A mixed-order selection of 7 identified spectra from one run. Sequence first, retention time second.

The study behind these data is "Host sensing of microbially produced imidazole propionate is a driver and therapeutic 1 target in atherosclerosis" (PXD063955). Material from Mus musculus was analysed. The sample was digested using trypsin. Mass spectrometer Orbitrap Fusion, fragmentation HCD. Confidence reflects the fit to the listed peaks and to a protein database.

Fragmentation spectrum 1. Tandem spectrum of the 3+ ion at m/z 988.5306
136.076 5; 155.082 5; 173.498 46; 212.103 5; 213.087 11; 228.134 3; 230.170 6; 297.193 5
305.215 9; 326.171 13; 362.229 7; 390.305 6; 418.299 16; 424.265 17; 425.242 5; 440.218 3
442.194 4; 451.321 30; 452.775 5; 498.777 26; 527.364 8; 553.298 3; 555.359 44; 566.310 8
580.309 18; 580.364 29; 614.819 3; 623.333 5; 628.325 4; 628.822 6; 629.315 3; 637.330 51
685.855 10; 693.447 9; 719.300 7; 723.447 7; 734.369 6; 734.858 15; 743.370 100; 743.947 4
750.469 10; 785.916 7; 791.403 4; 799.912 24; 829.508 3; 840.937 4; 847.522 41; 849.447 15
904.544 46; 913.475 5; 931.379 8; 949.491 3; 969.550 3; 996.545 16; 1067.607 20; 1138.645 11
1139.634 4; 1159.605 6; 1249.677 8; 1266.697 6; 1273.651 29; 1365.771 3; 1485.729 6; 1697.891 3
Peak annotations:
y1 +K[TMTpro]: 451.321
y2 +E: 580.364
y3 +L: 693.447
y4 +G: 750.469
y5 +P: 847.522
y5^2: 424.265
y6 +G: 904.544
y6^2: 452.775
y7 +Y: 1067.607
y8 +A: 1138.645
y9 +Q: 1266.697
y10 +V: 1365.771
b1 +[TMTpro]-I: 418.299
b2 +H: 555.359
b4 +PA: 723.447
b4^2: 362.229
b7 +TGD: 996.545
b7^2: 498.777
b8 +Y: 1159.605
b8^2: 580.309
b9 +N: 1273.651
b9^2: 637.330
b10^2 +P: 685.855
b11 +D: 1485.729
b11^2: 743.370
b12^2 +L: 799.912
b13 +V: 1697.891
b13^2: 849.447
b14^2 +Q: 913.475
y5-H2O: 829.508
y9-NH3: 1249.677
b9-H2O^2: 628.325
b9-NH3^2: 628.822
b11-H2O^2: 734.369
b11-NH3^2: 734.858
b12-NH3^2: 791.403
b13-NH3^2: 840.937
a1: 390.305
a2: 527.364
internal GP: 155.082
internal NP: 212.103
internal PD: 213.087
internal VQ: 228.134
internal PDL: 326.171
internal PDLV: 425.242
internal NPDL: 440.218
internal PATGD: 442.194
internal PDLVQ: 553.298
imm Y: 136.076
cleaved tag: 305.215
Peptide: [TMTpro]-IHPATGDYNPDLVQAYGPGLEK[TMTpro] (very strong)
Retention time: 190.0 min

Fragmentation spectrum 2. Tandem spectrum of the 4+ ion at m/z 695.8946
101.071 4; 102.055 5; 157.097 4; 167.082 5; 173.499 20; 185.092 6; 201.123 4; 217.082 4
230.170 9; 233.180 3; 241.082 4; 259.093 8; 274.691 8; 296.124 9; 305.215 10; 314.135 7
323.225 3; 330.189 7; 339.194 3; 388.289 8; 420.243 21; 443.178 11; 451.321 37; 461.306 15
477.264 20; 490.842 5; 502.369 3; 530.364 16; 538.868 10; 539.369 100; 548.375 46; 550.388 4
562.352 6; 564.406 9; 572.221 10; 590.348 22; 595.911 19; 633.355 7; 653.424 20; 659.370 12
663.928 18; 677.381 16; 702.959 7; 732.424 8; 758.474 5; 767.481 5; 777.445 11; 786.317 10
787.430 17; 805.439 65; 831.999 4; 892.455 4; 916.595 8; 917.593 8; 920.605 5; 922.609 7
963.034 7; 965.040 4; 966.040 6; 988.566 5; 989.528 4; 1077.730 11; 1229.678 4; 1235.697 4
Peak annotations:
y1 +K[TMTpro]: 451.321
y2 +P: 548.375
y2^2: 274.691
y3^2 +K[TMTpro]: 490.842
y4 +P: 1077.730
y4^2: 539.369
y5^2 +I: 595.911
y6^2 +D: 653.424
y7^2 +V: 702.959
y8^2 +E: 767.481
y9^2 +E: 831.999
y12^2 +PSE: 988.566
b1 +[TMTpro]-N[Deamidated]: 420.243
b2 +G: 477.264
b3 +L: 590.348
b4 +S: 677.381
b5 +Q: 805.439
b7 +PS: 989.528
y2-H2O: 530.364
y8-H2O^2: 758.474
b5-H2O: 787.430
a3: 562.352
a5: 777.445
internal PS-CO: 157.097
internal PS-H2O: 167.082
internal PS: 185.092
internal LS: 201.123
internal SE: 217.082
internal EE-H2O: 241.082
internal EE: 259.093
internal PSE-H2O: 296.124
internal PSE: 314.135
internal PSEE: 443.178
internal PSEEE: 572.221
imm Q: 101.071
imm E: 102.055
cleaved tag: 305.215
Peptide: [TMTpro]-N[Deamidated]GLSQPSEEEVDIPK[TMTpro]PK[TMTpro] (very strong)
Retention time: 155.2 min

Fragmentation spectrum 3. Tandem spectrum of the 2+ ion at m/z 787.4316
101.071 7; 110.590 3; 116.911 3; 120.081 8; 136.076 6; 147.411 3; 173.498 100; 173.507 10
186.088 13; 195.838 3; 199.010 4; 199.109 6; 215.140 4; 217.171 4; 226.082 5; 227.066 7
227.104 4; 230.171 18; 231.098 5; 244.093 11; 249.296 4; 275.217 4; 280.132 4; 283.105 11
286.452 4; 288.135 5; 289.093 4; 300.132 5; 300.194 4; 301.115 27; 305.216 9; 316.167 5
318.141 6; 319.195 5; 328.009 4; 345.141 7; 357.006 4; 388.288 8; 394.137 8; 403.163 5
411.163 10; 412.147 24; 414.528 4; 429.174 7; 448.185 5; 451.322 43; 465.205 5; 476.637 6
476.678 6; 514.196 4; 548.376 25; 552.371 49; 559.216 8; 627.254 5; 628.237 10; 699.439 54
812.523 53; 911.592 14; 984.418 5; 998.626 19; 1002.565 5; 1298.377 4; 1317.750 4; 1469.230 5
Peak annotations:
y1 +K[TMTpro]: 451.322
y2 +T: 552.371
y3 +F: 699.439
y4 +L: 812.523
y5 +V: 911.592
y6 +S: 998.626
b2 +QD: 244.093
b3 +G: 301.115
b4 +Q: 429.174
b2-H2O: 226.082
b2-NH3: 227.066
b3-H2O: 283.105
b4-H2O: 411.163
b4-NH3: 412.147
b5-NH3: 559.216
a1: 101.071
internal GQ: 186.088
internal SVL: 300.194
internal DGQF: 448.185
imm F: 120.081
cleaved tag: 305.216
Peptide: QDGQFSVLFTK[TMTpro] (very strong)
Retention time: 198.2 min

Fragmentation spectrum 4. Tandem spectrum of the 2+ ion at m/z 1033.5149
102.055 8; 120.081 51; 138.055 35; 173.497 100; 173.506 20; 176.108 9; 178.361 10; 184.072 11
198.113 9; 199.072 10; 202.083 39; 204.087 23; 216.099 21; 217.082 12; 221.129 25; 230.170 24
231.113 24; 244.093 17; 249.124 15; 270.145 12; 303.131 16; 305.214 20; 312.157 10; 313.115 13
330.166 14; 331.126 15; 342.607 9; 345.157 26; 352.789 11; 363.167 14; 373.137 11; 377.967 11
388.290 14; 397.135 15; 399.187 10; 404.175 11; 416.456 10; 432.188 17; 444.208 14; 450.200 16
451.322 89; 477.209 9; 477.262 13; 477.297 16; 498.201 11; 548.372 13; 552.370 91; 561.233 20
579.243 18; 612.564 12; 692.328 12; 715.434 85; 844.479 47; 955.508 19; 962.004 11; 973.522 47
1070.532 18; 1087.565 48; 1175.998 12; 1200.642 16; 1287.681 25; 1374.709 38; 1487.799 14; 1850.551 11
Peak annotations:
y1 +K[TMTpro]: 451.322
y2 +T: 552.370
y3 +Y: 715.434
y4 +E: 844.479
y5 +E: 973.522
y6 +N: 1087.565
y7 +L: 1200.642
y8 +S: 1287.681
y9 +S: 1374.709
y10 +L: 1487.799
b2 +FT: 249.124
b3 +N: 363.167
b4 +S: 450.200
b5 +E: 579.243
b6 +L: 692.328
y5-H2O: 955.508
y6-NH3: 1070.532
b2-H2O: 231.113
b3-H2O: 345.157
b4-H2O: 432.188
b5-H2O: 561.233
a2: 221.129
internal NS-H2O: 184.072
internal SE-H2O: 199.072
internal NS: 202.083
internal TN: 216.099
internal SE: 217.082
internal NE: 244.093
internal TNS: 303.131
internal SEL-H2O: 312.157
internal NSE-H2O: 313.115
internal SEL: 330.166
internal NSE: 331.126
internal NEE: 373.137
internal NSEL: 444.208
imm E: 102.055
imm F: 120.081
cleaved tag: 305.214
Peptide: FTNSELSSLNEEYTK[TMTpro] (very strong)
Retention time: 135.6 min

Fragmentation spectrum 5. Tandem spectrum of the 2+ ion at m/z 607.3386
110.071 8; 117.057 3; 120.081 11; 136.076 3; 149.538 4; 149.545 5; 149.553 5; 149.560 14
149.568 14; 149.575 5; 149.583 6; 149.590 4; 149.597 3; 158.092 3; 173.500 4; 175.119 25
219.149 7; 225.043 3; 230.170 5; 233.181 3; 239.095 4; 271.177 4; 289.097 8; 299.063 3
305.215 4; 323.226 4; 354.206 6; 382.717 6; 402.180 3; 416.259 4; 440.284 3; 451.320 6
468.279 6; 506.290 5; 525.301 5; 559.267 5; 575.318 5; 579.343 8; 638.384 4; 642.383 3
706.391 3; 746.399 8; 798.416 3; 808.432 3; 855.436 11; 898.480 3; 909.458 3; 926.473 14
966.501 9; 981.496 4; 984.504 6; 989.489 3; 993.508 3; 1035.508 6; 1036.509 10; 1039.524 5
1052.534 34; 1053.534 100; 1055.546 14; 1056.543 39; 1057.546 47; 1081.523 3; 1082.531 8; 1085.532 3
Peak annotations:
y1 +R: 175.119
y4 +GAI: 416.259
y7 +GIC[Carbamidomethyl]: 746.399
b1 +[TMTpro]-Y: 468.279
b2 +G: 525.301
b3 +I: 638.384
b4 +C[Carbamidomethyl]: 798.416
b5 +G: 855.436
b6 +A: 926.473
y1-NH3: 158.092
y2-NH3: 271.177
y5-NH3: 559.267
a1: 440.284
a6: 898.480
imm Y: 136.076
cleaved tag: 305.215
Peptide: [TMTpro]-YGIC[Carbamidomethyl]GAIR (very strong)
Retention time: 103.7 min

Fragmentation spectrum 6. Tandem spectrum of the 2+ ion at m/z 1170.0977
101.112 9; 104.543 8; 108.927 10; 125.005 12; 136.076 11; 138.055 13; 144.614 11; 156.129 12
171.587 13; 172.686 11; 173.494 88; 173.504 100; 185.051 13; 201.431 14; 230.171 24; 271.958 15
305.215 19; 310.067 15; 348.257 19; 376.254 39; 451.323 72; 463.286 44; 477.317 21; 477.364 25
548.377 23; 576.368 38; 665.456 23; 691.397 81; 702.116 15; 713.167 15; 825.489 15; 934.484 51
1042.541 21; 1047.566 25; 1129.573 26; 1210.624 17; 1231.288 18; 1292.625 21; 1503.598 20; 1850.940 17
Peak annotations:
y1 +K[TMTpro]: 451.323
y3 +TL: 665.456
y4 +C[Carbamidomethyl]: 825.489
y6 +GC[Carbamidomethyl]: 1042.541
y7 +S: 1129.573
y8 +Y: 1292.625
b1 +[TMTpro]-A: 376.254
b2 +S: 463.286
b3 +L: 576.368
b4 +N[Deamidated]: 691.397
b7 +GAD: 934.484
b8 +I: 1047.566
b9 +Y: 1210.624
a1: 348.257
a3: 548.377
imm Y: 136.076
cleaved tag: 305.215
Peptide: [TMTpro]-ASLN[Deamidated]GADIYSGC[Carbamidomethyl]C[Carbamidomethyl]TLK[TMTpro] (very strong)
Retention time: 179.8 min

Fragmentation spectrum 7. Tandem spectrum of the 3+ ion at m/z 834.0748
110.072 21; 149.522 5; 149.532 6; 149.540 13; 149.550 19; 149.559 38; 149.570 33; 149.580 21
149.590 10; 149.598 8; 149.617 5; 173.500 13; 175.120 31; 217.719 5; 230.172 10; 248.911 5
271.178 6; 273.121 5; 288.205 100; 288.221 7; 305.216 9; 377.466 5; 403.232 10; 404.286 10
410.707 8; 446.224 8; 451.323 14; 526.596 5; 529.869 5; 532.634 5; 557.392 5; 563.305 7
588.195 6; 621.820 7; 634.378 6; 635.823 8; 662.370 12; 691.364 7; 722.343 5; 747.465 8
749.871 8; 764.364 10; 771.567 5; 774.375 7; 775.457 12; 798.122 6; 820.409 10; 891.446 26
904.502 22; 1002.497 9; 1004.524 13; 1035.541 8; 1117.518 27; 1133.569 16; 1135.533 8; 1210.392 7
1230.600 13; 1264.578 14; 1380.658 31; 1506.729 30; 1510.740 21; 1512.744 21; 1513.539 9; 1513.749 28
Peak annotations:
y1 +R: 175.120
y3 +ID: 403.232
y6 +QNE: 774.375
y8 +EV: 1002.497
y9 +D: 1117.518
y10 +I: 1230.600
b2 +[TMTpro]-EQ[Deamidated]: 563.305
b3 +Q: 691.364
b4 +E: 820.409
b5 +A: 891.446
b6 +I: 1004.524
b7 +E: 1133.569
b8^2 +H: 635.823
b10^2 +ID: 749.871
y2-NH3: 273.121
imm H: 110.072
cleaved tag: 305.216
Peptide: [TMTpro]-EQ[Deamidated]QEAIEHIDEVQNEIDR (strong)
Retention time: 165.3 min